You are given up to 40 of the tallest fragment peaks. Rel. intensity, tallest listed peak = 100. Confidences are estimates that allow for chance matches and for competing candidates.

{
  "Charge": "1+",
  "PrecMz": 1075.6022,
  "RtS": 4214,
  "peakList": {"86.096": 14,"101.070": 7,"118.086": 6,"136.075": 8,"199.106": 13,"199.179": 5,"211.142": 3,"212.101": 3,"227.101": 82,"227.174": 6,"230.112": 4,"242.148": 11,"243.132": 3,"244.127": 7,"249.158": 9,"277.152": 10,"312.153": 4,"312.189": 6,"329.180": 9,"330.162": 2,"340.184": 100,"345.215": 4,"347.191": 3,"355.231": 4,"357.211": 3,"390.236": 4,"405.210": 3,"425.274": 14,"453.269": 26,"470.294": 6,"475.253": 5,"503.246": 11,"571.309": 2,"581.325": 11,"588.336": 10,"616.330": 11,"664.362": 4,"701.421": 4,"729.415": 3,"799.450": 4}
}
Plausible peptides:
* YLPELLQTV (0.85)
* IPEILYSQI (0.10)
The fragments do not clearly separate these candidates.
Molecular formula: C51H82N10O15 | Calculated mass: 1074.5961 Da | Error: -1.1 ppm | Matched intensity: 26% | Bond coverage: 5 of 8 | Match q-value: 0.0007 | Taxon: Homo sapiens | Measured neutral mass: 1074.595 Da | Residues whose order the peaks leave open: Y1-L2, P3-E4, Q7-T8
Identified fragments, taking the likeliest candidate:
  86.096 immonium L/I
  101.070 immonium Q
  118.086 y1
  136.075 immonium Y
  249.158 a2
  277.152 b2
  329.180 y3-H2O
  347.191 y3
  475.253 a4
  503.246 b4
  588.336 a5
  616.330 b5
  701.421 a6
  729.415 b6
  799.450 y7

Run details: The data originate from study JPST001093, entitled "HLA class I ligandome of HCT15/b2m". The analysed material came from Homo sapiens. No protease step here; the peptides were measured undigested. Instrument for these spectra: Q Exactive.